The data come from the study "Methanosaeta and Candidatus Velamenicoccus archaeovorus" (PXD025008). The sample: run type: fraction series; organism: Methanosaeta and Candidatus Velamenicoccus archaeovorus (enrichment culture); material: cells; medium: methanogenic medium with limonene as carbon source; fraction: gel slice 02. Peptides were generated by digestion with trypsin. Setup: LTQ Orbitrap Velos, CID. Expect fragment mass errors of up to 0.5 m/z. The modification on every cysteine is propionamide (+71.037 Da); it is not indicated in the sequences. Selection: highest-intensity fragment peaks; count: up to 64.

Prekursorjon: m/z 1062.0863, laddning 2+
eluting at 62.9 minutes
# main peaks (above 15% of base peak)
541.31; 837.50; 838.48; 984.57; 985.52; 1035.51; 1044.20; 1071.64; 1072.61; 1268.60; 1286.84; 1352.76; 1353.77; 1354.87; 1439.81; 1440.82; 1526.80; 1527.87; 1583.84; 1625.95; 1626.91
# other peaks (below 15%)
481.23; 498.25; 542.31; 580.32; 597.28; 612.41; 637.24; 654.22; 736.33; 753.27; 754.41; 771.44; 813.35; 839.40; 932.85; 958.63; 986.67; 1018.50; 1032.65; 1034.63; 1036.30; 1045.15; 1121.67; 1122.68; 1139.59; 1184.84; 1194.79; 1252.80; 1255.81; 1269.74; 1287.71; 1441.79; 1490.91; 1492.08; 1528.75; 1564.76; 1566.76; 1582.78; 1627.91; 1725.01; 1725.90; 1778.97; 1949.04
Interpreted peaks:
* 481.23 = b5-NH3
* 498.25 = b5
* 541.31 = y5
* 542.31 = y5 M+1
* 580.32 = b6-NH3
* 597.28 = b6
* 612.41 = y6
* 753.27 = b8-H2O
* 754.41 = b8-NH3
* 771.44 = b8
* 813.35 = y16^2
* 837.50 = y8
* 838.48 = y8 M+1
* 984.57 = y9
* 985.52 = y9 M+1
* 1034.63 = b11-H2O
* 1035.51 = b11-NH3
* 1071.64 = y10
* 1072.61 = y10 M+1
* 1121.67 = b12-H2O
* 1139.59 = b12
* 1184.84 = y11
* 1255.81 = y12
* 1268.60 = b13-H2O
* 1269.74 = b13-H2O M+1
* 1286.84 = b13
* 1287.71 = b13 M+1
* 1352.76 = y13
* 1353.77 = y13 M+1
* 1439.81 = y14
* 1440.82 = y14 M+1
* 1526.80 = y15
* 1527.87 = y15 M+1
* 1564.76 = b16-H2O
* 1582.78 = b16
* 1625.95 = y16
* 1626.91 = y16 M+1
* 1725.01 = y17
* 1725.90 = y17 M+1
* 1778.97 = b18
* 1949.04 = b20
ID: NNGLVVSSPALSFPQAPVGIR
Conf.: 0.99
Modified residues: none
Precursor error: +2.1 ppm
Backbone bonds with an ion: 14 of 20
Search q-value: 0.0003
Measured neutral mass: 2122.158 Da
Residues the ladder does not order: N1-L4, P14-Q15, P17-V18, G19-I20